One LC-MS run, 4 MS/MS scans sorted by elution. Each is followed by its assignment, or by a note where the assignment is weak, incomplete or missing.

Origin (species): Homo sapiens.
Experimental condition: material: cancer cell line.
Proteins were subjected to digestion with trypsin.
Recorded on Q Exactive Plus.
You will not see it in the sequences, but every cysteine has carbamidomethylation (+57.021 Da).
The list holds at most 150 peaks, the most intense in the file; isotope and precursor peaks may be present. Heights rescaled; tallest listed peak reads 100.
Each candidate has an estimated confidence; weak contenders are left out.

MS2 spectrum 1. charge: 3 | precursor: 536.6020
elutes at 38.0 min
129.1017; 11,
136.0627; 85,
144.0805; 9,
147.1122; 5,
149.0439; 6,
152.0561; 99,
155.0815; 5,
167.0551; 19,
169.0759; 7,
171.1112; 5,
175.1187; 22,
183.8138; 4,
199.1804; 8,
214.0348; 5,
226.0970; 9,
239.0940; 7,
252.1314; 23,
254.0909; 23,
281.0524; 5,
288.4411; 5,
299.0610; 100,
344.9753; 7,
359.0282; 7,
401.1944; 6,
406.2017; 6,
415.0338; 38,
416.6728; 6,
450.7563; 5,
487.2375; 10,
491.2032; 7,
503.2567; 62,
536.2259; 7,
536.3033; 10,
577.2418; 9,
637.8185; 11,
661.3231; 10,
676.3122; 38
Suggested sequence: RS[+79.9663]PVGVLGTSAPGSSR [0.90]
Precursor mass error: +0.8 ppm
Intensity explained: 25%
From protein: Isoform 2 of RING-type E3 ubiquitin-protein ligase PPIL2 (PPIL2, Q13356-2)
Precursor neutral mass: 1606.784 Da
Order taken from the database: R1-G5, L7-T9, S10-A11, G13-S15
Assignments:
y5: 503.2567
b6: 676.3122
y5++: 252.1314
y1: 175.1187
y7: 661.3231
b5: 577.2418
y4: 406.2017
y9-H2O++: 401.1944

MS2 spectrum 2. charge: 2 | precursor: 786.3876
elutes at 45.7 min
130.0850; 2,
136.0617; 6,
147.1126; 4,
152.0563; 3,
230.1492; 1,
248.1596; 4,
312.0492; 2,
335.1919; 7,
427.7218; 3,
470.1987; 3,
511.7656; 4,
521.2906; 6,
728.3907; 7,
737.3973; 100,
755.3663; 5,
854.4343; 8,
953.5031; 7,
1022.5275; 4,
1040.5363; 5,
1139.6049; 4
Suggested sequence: S[+79.9663]REDLTAVVSVSTK [0.85]; SREDLT[+79.9663]AVVSVSTK [0.10]
The site of the modification is ambiguous.
Precursor mass error: +0.2 ppm
Intensity explained: 86%
From protein: Tight junction protein 2 (TJP2, Q9UDY2)
Precursor neutral mass: 1570.761 Da
Order taken from the database: S1-V9, S10-V11
Assignments for the first candidate:
precursor-H3PO4++: 737.3973
b8-H3PO4: 854.4343
y3: 335.1919
b9-H3PO4: 953.5031
y5: 521.2906
b10-H3PO4: 1040.5363
b7-H3PO4: 755.3663
y2: 248.1596
b11-H3PO4: 1139.6049
y1: 147.1126
b4-H3PO4: 470.1987
b8-H3PO4++: 427.7218
y1-NH3: 130.0850
y2-H2O: 230.1492

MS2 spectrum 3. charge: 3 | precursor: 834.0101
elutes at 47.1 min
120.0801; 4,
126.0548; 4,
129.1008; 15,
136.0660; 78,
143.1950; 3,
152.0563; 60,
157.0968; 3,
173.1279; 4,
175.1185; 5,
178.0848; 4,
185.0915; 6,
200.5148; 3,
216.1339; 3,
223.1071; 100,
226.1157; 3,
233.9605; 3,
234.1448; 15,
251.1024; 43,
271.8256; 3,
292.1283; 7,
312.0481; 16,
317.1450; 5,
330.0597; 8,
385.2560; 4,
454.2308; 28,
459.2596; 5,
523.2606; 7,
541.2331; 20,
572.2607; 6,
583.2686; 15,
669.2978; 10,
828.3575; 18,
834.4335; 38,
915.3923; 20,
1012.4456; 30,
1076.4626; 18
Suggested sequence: SYIGSNHSSLGSMS[+79.9663]PSNMEGYSK [0.75]; SYIGSNHSSLGS[+79.9663]MSPSNMEGYSK [0.05]; anything else [0.20]
The site of the modification is ambiguous.
Precursor neutral mass: 2499.008 Da
Assignments for the first candidate:
a2: 223.1071
b2: 251.1024
y9: 1012.4456
y4: 454.2308
y10-H3PO4++: 541.2331
y8: 915.3923
y21-H3PO4++: 1076.4626
y7: 828.3575
y2: 234.1448
y5: 583.2686
internal PS: 185.0915
internal PS-CO: 157.0968
y2-H2O: 216.1339

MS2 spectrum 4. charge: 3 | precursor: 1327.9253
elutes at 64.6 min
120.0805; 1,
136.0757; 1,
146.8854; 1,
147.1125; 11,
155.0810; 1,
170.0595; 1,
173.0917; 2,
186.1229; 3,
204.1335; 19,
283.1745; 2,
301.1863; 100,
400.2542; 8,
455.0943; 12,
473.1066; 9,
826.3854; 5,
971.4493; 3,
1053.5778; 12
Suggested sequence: TAGEDTGVIYPSVEDSQEVCTTSFSTS[+79.9663]PPSQLMVPGK [0.30]; TAGEDTGVIYPSVEDSQEVCTTSFS[+79.9663]TSPPSQLMVPGK [0.05]; anything else [0.65]
The site of the modification is ambiguous.
Precursor neutral mass: 3980.754 Da
Assignments for the first candidate:
y3: 301.1863
y2: 204.1335
y10: 1053.5778
y1: 147.1125
y4: 400.2542
b9-H2O: 826.3854
y2-H2O: 186.1229
b2: 173.0917
y3-H2O: 283.1745
b2-H2O: 155.0810
imm. Y: 136.0757
imm. F: 120.0805